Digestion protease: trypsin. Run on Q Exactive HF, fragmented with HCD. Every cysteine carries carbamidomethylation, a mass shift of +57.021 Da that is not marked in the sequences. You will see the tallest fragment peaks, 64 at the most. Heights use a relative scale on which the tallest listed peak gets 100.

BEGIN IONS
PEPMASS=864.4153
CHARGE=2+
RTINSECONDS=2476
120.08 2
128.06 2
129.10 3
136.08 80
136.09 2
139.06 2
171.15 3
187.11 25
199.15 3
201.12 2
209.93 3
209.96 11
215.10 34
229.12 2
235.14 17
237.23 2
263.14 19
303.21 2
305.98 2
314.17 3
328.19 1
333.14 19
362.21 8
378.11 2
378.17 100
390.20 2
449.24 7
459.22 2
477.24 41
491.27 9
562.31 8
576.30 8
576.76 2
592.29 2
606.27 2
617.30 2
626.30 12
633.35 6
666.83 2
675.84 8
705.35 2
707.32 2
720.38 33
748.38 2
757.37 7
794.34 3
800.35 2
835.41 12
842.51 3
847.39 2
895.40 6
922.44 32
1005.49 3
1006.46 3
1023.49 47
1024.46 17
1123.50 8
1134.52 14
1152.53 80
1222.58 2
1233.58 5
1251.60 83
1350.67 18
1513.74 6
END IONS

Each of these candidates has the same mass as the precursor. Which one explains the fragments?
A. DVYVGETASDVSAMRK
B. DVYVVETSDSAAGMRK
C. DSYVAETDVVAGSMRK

B: DVYVVETSDSAAGMRK.

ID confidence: near certain, 99%
Fragment annotation: 378.17 = b3; 1251.60 = y12; 136.08 = immonium Y; 1152.53 = y11; 1023.49 = y10; 477.24 = b4; 215.10 = b2; 720.38 = y7; 922.44 = y9; 187.11 = a2; 263.14 = int VY; 1350.67 = y13; 235.14 = int VY-CO; 1134.52 = y11-H2O; 626.30 = y12++; 835.41 = y8; 491.27 = y4; 576.30 = b5; 562.31 = y5; 675.84 = y13++; 362.21 = int VYV; 757.37 = y14++; 449.24 = a4; 1513.74 = y14; 633.35 = y6; 1233.58 = y12-H2O; 1006.46 = y10-NH3; 171.15 = int VV-CO; 129.10 = y1-H2O; 199.15 = int VV; 1005.49 = y10-H2O; 303.21 = y2; 576.76 = y11++; 201.12 = int VE-CO; 666.83 = y13-H2O++; 617.30 = y12-H2O++; 229.12 = int VE; 705.35 = b6; 459.22 = b4-H2O; 328.19 = int VVE